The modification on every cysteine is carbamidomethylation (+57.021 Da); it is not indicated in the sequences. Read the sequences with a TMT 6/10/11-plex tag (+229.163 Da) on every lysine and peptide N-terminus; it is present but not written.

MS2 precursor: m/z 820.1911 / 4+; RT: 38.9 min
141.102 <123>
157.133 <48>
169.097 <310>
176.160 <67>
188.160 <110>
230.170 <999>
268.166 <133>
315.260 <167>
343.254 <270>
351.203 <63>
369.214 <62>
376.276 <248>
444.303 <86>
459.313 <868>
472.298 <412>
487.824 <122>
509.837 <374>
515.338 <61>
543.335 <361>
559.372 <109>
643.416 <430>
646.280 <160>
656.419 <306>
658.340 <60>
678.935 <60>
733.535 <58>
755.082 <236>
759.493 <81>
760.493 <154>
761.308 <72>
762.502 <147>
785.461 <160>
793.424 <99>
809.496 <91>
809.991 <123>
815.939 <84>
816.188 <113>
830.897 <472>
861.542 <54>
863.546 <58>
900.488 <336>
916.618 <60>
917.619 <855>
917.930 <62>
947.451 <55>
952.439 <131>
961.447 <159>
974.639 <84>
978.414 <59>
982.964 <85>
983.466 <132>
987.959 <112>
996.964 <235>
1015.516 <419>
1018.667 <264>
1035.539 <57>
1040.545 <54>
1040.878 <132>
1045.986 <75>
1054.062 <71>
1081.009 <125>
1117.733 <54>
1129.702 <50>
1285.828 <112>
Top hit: LEAIEDDSGRETDSSSAPAVTPSKK (99%)
Mods: only the fixed ones | Monoisotopic mass: 3276.7294 Da | Precursor error: +1.8 ppm | Intensity explained: 81% | Bonds covered: 17 of 24 | Species: Mus musculus | Precursor neutral mass: 3276.735 Da | Residues the ladder does not order: S8-R10, E11-D13, P18-A19, P22-S23
Peak labels: [(141.102, "int. AP-28"), (169.097, "int. AP"), (230.170, "cleaved tag"), (268.166, "int. PAV"), (315.260, "a1"), (343.254, "b1"), (369.214, "int. PAVT"), (376.276, "y1"), (444.303, "a2"), (459.313, "y4^2"), (472.298, "b2"), (509.837, "y5^2"), (515.338, "a3"), (543.335, "b3"), (559.372, "y6^2"), (643.416, "y8^2"), (656.419, "b4"), (658.340, "b10^2"), (678.935, "y9^2"), (733.535, "y2"), (755.082, "y18^3"), (785.461, "b5"), (793.424, "y19^3"), (815.939, "precursor-17^4"), (816.188, "precursor-17^4 iso1"), (830.897, "b13^2"), (900.488, "b6"), (917.619, "y4"), (917.930, "b15^2"), (952.439, "b16-18^2"), (961.447, "b16^2"), (987.959, "b17-18^2"), (996.964, "b17^2"), (1015.516, "b7"), (1018.667, "y5"), (1081.009, "b19^2"), (1117.733, "y6"), (1285.828, "y8")]

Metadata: Organism of origin: Mus musculus. Sample details: strain: C57BL/6 background; material: tibialis anterior muscle; health: mixed: healthy and Duchenne muscular dystrophy models; time: 16 weeks of age; multiplexed genotypes: wild type, mdx, mdx52 (3 mice each); fraction: IEF fraction 35. For digestion, trypsin was used. Spectra from Q Exactive, fragmentation method HCD.